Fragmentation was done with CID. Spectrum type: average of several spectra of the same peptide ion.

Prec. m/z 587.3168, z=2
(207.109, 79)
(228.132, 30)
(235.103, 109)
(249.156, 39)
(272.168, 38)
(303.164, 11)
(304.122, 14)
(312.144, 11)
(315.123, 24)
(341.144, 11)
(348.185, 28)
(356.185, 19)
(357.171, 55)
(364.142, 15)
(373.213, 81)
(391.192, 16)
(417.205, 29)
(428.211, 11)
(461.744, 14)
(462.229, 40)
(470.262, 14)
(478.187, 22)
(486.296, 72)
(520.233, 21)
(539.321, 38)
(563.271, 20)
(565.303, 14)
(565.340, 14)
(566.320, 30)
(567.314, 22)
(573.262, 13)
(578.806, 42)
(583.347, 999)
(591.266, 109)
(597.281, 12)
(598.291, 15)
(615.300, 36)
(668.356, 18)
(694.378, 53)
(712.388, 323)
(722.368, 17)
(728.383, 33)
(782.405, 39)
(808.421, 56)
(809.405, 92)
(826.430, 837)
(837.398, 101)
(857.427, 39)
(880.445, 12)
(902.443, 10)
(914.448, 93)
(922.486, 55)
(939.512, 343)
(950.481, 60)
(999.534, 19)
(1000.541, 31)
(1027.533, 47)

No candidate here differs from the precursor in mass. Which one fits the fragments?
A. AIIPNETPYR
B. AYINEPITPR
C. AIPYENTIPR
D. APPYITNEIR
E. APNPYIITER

B, AYINEPITPR. b and y ions with a match: 1 for A, 13 for B, 4 for C, 2 for D and 1 for E.

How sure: very high, 99%
What each peak is: 207.109 is a2, 228.132 is IN internal, 235.103 is b2, 272.168 is y2, 341.144 is NEP internal, 348.185 is b3, 356.185 is y3-NH3, 357.171 is INE internal, 373.213 is y3, 391.192 is YIN internal, 461.744 is y8-NH3++, 462.229 is b4, 470.262 is y8++, 486.296 is y4, 520.233 is YINE internal, 563.271 is a5, 565.340 is y5-H2O, 566.320 is y5-NH3, 567.314 is y5-NH3 isotope, 573.262 is b5-H2O, 583.347 is y5, 591.266 is b5, 694.378 is y6-H2O, 712.388 is y6, 808.421 is y7-H2O, 809.405 is y7-NH3, 826.430 is y7, 902.443 is b8, 922.486 is y8-NH3, 939.512 is y8